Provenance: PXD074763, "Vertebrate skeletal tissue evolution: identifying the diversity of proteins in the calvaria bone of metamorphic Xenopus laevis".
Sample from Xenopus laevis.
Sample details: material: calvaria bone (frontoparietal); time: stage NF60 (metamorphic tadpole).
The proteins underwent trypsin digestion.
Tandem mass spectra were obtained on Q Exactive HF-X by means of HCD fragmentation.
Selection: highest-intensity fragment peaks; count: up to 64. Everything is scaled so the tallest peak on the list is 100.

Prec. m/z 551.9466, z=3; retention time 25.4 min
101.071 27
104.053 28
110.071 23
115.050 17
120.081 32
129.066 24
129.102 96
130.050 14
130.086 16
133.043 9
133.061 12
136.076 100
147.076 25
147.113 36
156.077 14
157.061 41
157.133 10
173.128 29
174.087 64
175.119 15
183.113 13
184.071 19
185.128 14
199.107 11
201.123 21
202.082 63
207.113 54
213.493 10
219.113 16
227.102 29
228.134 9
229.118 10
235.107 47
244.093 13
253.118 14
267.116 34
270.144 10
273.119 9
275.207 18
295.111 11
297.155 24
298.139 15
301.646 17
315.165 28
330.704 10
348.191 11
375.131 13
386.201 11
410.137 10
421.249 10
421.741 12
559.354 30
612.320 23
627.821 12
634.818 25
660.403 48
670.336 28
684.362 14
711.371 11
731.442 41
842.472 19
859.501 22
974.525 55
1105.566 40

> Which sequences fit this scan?
NSIAYMDQATGNLKK [99%]

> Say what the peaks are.
ion	m/z
Q immonium	101.071
M immonium	104.053
y1-H2O	129.102
y1-NH3	130.086
Y immonium	136.076
y1	147.113
internal IA-CO	157.133
internal SI-CO	173.128
a2	174.087
internal SI-H2O	183.113
b2-H2O	184.071
internal IA	185.128
internal SI	201.123
b2	202.082
internal AY-CO	207.113
internal NL	228.134
internal AY	235.107
internal DQ	244.093
internal YM-CO	267.116
internal TGN	273.119
y2	275.207
internal YM	295.111
b3-H2O	297.155
b3-NH3	298.139
b3	315.165
y6^2+	330.704
internal IAY	348.191
internal MDQ	375.131
b4	386.201
internal YMD	410.137
y8-H2O^2+	421.249
y8-NH3^2+	421.741
y5	559.354
y11^2+	634.818
y6	660.403
y12^2+	670.336
y7	731.442
y8-NH3	842.472
y8	859.501
y9	974.525
y10	1105.566

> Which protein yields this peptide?
Collagen alpha-1(II) chain (col1a1.L, A0A1L8ESC0), residues 1357 to 1371.